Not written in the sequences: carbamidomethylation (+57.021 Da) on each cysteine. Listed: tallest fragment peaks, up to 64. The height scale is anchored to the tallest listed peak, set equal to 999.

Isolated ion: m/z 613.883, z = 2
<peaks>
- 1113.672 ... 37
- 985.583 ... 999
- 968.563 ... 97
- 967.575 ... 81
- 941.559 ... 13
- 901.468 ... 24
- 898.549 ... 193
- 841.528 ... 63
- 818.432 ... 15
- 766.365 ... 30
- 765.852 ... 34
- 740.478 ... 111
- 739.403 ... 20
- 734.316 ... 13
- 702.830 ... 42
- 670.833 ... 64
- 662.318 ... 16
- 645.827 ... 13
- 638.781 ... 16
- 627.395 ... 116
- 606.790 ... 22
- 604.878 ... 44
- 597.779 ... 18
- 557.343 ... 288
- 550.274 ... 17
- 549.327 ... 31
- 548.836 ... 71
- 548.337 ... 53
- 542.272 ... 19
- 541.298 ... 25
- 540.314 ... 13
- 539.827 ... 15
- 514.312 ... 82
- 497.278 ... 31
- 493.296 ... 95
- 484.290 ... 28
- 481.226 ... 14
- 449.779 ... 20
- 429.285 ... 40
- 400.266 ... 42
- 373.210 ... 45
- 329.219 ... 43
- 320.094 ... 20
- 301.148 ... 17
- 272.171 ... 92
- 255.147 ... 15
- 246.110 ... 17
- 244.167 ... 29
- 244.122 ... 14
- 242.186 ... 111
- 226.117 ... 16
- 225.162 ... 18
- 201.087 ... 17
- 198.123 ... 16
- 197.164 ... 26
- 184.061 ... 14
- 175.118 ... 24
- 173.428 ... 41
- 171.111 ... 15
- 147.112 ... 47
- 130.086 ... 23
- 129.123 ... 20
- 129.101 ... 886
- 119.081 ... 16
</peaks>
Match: IKSGTLLNKPR, probability 0.99
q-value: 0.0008 | Organism: Fusobacterium nucleatum | Measured neutral mass: 1225.751 Da | Residues whose order the peaks leave open: none
Interpreted peaks:
<peaks>
- 1113.672 ... 37 y(10)
- 985.583 ... 999 y(9)
- 968.563 ... 97 y(9)-NH3
- 967.575 ... 81 y(9)-H2O
- 941.559 ... 13 ?
- 901.468 ... 24 ?
- 898.549 ... 193 y(8)
- 841.528 ... 63 y(7)
- 818.432 ... 15 ?
- 766.365 ... 30 ?
- 765.852 ... 34 ?
- 740.478 ... 111 y(6)
- 739.403 ... 20 ?
- 734.316 ... 13 ?
- 702.830 ... 42 ?
- 670.833 ... 64 ?
- 662.318 ... 16 ?
- 645.827 ... 13 ?
- 638.781 ... 16 ?
- 627.395 ... 116 y(5)
- 606.790 ... 22 ?
- 604.878 ... 44 prec-H2O++
- 597.779 ... 18 ?
- 557.343 ... 288 y(10)++
- 550.274 ... 17 ?
- 549.327 ... 31 ?
- 548.836 ... 71 y(10)-NH3++
- 548.337 ... 53 y(10)-H2O++
- 542.272 ... 19 ?
- 541.298 ... 25 ?
- 540.314 ... 13 ?
- 539.827 ... 15 ?
- 514.312 ... 82 y(4)
- 497.278 ... 31 y(4)-NH3
- 493.296 ... 95 y(9)++
- 484.290 ... 28 y(9)-H2O++
- 481.226 ... 14 ?
- 449.779 ... 20 y(8)++
- 429.285 ... 40 ?
- 400.266 ... 42 y(3)
- 373.210 ... 45 ?
- 329.219 ... 43 b(3)
- 320.094 ... 20 ?
- 301.148 ... 17 ?
- 272.171 ... 92 y(2)
- 255.147 ... 15 y(2)-NH3
- 246.110 ... 17 SGT internal
- 244.167 ... 29 ?
- 244.122 ... 14 ?
- 242.186 ... 111 b(2)
- 226.117 ... 16 ?
- 225.162 ... 18 b(2)-NH3
- 201.087 ... 17 ?
- 198.123 ... 16 ?
- 197.164 ... 26 ?
- 184.061 ... 14 ?
- 175.118 ... 24 y(1)
- 173.428 ... 41 ?
- 171.111 ... 15 ?
- 147.112 ... 47 ?
- 130.086 ... 23 ?
- 129.123 ... 20 ?
- 129.101 ... 886 ?
- 119.081 ... 16 ?
</peaks>

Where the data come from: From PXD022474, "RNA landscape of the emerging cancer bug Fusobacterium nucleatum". Sample source (organism): Fusobacterium nucleatum subsp. nucleatum ATCC 23726. Recorded for this sample: strain: ATCC 23726. Protease used: trypsin. The measurements used Orbitrap Fusion as the mass spectrometer and HCD for fragmentation.